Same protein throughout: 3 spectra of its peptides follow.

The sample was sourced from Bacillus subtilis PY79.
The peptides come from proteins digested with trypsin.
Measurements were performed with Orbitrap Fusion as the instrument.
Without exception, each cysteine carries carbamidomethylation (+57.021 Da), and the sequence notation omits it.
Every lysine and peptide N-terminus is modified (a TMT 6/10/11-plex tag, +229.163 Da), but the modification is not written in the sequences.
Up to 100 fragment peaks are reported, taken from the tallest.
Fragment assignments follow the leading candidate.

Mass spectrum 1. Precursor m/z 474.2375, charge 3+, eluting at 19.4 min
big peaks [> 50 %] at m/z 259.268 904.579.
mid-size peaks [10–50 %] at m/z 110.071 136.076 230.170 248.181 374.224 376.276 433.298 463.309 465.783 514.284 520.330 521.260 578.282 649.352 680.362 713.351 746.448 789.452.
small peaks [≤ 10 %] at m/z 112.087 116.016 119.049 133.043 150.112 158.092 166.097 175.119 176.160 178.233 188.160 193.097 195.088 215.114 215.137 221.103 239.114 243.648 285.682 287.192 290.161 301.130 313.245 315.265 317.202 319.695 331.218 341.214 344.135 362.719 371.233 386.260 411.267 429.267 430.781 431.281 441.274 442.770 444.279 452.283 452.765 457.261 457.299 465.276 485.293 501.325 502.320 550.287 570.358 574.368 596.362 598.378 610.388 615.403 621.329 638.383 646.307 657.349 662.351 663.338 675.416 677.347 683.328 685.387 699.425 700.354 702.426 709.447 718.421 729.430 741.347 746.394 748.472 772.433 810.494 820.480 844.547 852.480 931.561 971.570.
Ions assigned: immonium C(cam) (133.043); immonium Y (136.076); cleaved tag (230.170); b1 (317.202); b2 (374.224); y1 (376.276); b3-CH4SO (457.261); y2 (463.309); y3-H2O (502.320); b4-CH4SO (514.284); y3 (520.330); b3 (521.260); a4 (550.287); b4 (578.282); y4-H2O (662.351); y4-NH3 (663.338); b5-CH4SO (677.347); y4 (680.362); a5 (713.351); b5 (741.347)
Peptide: SGM[Oxidation]GYCGSK, 99%

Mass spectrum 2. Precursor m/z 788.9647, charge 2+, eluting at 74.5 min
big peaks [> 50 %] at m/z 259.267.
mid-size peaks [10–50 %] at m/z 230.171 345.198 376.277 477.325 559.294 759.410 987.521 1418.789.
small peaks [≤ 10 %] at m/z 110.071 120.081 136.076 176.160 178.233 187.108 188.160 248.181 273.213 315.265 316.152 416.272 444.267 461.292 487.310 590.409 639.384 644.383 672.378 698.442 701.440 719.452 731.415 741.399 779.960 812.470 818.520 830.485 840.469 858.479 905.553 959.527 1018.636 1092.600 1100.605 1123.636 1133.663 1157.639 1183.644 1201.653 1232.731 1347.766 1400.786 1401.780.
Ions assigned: internal-SV (187.108); cleaved tag (230.171); internal-DLS (316.152); b1 (345.198); y1 (376.277); a2 (416.272); b2 (444.267); y2 (477.325); b3 (559.294); y3 (590.409); a4 (644.383); b4 (672.378); y4-H2O (701.440); y4 (719.452); a5 (731.415); b5-H2O (741.399); b5 (759.410); precursor-H2O^2 (779.960); y5 (818.520); a6 (830.485); b6-H2O (840.469); b6 (858.479); y6 (905.553); a7 (959.527); b7 (987.521); y7 (1018.636); b8 (1100.605); y8 (1133.663); b9-H2O (1183.644); b9 (1201.653); y9 (1232.731)
Peptide: DVDLSVELTK, 99%

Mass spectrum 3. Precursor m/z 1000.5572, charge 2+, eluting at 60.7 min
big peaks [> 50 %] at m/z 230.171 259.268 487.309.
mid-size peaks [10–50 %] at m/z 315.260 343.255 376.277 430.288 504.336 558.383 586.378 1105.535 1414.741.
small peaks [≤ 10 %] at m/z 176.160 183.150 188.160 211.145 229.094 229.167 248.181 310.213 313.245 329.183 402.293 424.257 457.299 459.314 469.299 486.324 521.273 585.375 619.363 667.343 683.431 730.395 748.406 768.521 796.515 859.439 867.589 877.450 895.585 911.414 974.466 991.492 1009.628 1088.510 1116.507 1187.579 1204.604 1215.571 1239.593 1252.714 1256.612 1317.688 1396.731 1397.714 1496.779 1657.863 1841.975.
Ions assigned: internal-PI-CO (183.150); internal-PI (211.145); internal-NN (229.094); cleaved tag (230.171); internal-VPI (310.213); a1 (315.260); b1 (343.255); y1 (376.277); a2 (402.293); internal-PIVN (424.257); b2 (430.288); a3 (459.314); b3-H2O (469.299); y2-H2O (486.324); b3 (487.309); y2 (504.336); a4 (558.383); b4 (586.378); y3 (619.363); internal-PIVNNE (667.343); b5 (683.431); y4-H2O (730.395); y4 (748.406); a6 (768.521); b6 (796.515); y5-H2O (859.439); a7 (867.589); y5 (877.450); b7 (895.585); y6-NH3 (974.466); y6 (991.492); b8 (1009.628); y7-NH3 (1088.510); y7 (1105.535); y8-NH3 (1187.579); y8 (1204.604); b10 (1252.714); y9 (1317.688); y10-H2O (1396.731); y10-NH3 (1397.714); y10 (1414.741); b12 (1496.779); y13 (1657.863)
Peptide: ISGVPIVNNEEDQK, 99%

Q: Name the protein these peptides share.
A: Inosine-5'-monophosphate dehydrogenase (guaB, P21879).

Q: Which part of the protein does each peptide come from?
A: DVDLSVELTK (29-38), ISGVPIVNNEEDQK (120-133), SGMGYCGSK (441-449).

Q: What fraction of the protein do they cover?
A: The peptides include 33 of the 488 residues of the protein (7%).